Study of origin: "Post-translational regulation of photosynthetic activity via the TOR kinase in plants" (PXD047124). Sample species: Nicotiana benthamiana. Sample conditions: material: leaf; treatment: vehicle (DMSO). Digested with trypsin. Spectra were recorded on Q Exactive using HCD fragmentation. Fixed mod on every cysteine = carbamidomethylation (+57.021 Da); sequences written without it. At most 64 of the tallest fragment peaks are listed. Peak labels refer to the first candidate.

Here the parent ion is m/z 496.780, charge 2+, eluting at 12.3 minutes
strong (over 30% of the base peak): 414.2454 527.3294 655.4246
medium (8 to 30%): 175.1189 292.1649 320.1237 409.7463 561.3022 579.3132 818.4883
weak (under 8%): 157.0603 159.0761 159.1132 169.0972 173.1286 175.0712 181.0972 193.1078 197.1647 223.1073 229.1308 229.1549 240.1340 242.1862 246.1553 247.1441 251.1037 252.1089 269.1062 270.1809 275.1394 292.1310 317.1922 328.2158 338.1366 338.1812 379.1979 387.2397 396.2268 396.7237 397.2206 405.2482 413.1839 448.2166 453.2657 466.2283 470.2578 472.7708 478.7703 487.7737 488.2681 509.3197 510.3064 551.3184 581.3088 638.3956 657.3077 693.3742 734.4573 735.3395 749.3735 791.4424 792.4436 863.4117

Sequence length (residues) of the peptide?
The peptide has 9 residues.

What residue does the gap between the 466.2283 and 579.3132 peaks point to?
The distance between the peaks is 113.0849, which fits the residue mass of leucine or isoleucine (L/I), 113.0841.

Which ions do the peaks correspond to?
b2-H2O 157.0603 | internal PA 169.0972 | b2 175.0712 | y1 175.1189 | internal SY-CO 223.1073 | y2-NH3 229.1308 | internal PAA 240.1340 | internal KL 242.1862 | y2 246.1553 | internal SY 251.1037 | internal YK 292.1649 | y3 317.1922 | b3-H2O 320.1237 | y6²⁺ 328.2158 | b3 338.1366 | internal SYK 379.1979 | y4-NH3 397.2206 | internal YKL 405.2482 | y7²⁺ 409.7463 | y4 414.2454 | b4-H2O 448.2166 | y8²⁺ 453.2657 | b4 466.2283 | parent-H2O²⁺ 487.7737 | parent-NH3²⁺ 488.2681 | y5-NH3 510.3064 | y5 527.3294 | a5 551.3184 | b5-H2O 561.3022 | b5 579.3132 | y6-NH3 638.3956 | y6 655.4246 | y7 818.4883

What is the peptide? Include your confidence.
1. SSYKLPAAR [99%]

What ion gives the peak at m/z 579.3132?
m/z 579.3132 represents b5, namely the first 5 residues (SSYKL), charge 1+.

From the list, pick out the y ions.
y1, y2, y3, y4, y5, y6, y7 and y8.

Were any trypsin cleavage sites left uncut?
1, after K4.

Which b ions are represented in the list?
b2, b3, b4 and b5.